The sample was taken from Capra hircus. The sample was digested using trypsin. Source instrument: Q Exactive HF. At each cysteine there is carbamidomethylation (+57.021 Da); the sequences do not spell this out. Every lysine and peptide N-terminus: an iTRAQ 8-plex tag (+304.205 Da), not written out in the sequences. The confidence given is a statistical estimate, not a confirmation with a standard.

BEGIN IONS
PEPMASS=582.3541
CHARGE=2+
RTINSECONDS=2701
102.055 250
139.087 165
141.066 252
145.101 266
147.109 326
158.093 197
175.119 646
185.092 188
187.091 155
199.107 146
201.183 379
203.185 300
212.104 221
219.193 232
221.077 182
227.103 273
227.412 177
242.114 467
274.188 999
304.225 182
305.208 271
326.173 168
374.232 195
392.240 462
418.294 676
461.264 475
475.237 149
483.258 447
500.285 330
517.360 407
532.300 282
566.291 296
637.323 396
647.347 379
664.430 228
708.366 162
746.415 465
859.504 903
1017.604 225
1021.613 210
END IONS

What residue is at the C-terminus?
R, arginine.

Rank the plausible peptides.
LVFPEVR (confidence 95%)

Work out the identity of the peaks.
175.119 -> y(1) | 274.188 -> y(2) | 500.285 -> y(4) | 647.347 -> y(5) | 746.415 -> y(6) | 418.294 -> b(1) | 517.360 -> b(2) | 664.430 -> b(3) | 158.093 -> y(1)-NH3 | 483.258 -> y(4)-NH3 | 102.055 -> Imm-E | 305.208 -> tag ion

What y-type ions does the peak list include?
y1, y2, y4, y5 and y6.

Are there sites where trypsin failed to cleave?
Zero.

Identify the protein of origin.
Sidekick cell adhesion molecule 1 (A0A8C2XZR5), residues 1344 to 1350 (not unique: other genes encoding it, 5).